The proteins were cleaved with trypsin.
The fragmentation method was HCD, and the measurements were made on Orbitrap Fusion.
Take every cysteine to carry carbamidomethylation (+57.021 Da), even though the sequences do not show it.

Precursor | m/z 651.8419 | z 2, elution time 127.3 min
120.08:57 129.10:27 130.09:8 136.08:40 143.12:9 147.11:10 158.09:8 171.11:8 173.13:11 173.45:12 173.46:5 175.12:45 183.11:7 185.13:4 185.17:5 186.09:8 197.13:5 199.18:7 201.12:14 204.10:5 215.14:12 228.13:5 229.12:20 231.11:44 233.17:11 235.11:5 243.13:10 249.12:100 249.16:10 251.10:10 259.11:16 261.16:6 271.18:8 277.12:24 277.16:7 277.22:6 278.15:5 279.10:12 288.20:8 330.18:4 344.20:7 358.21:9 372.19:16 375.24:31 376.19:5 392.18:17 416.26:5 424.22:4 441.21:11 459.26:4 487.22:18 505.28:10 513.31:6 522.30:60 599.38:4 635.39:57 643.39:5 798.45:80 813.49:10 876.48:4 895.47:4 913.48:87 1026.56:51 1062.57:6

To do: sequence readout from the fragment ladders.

The neutral mass is 1301.669 Da for the 2+ precursor at m/z 651.8419.

Reading the y ions from the C-terminus, with water plus a proton (19.018) as the start:
y1 175.12: +156.10 = R
y2 288.20: +113.08 = L/I
y3 375.24: +87.04 = S
y4 522.30: +147.06 = F
y5 635.39: +113.09 = L/I
y6 798.45: +163.06 = Y
y7 913.48: +115.03 = D
y8 1026.56: +113.08 = L/I
From: last y ion; to: whole peptide (MH+); difference: 276.12 = a gap that may be E + F (this step gives no order)

The steps fix <gap 276.12>LDYLFSLR, where a mass stands for residues that they leave open. L stands for leucine or isoleucine, which have the same mass.

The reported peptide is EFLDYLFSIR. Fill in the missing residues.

The gap of 276.12 is EF, calculated 276.111.
Whole peptide: calculated 1301.666 Da, measured 1301.669.

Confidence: high
Peak annotations: [(120.08, "imm F"), (136.08, "imm Y"), (158.09, "y1-NH3"), (173.13, "int SI-CO"), (175.12, "y1"), (183.11, "int SI-H2O"), (201.12, "int SI"), (229.12, "int LD"), (233.17, "int FL-CO"), (235.11, "int FS"), (249.12, "a2"), (249.16, "int YL-CO"), (251.10, "int DY-CO"), (259.11, "b2-H2O"), (261.16, "int FL"), (271.18, "y2-NH3"), (277.12, "b2"), (277.16, "int YL"), (279.10, "int DY"), (288.20, "y2"), (358.21, "y3-NH3"), (372.19, "b3-H2O"), (375.24, "y3"), (376.19, "int FLD"), (392.18, "int LDY"), (424.22, "int YLF"), (487.22, "b4-H2O"), (505.28, "y4-NH3"), (522.30, "y4"), (635.39, "y5"), (798.45, "y6"), (895.47, "y7-H2O"), (913.48, "y7"), (1026.56, "y8")]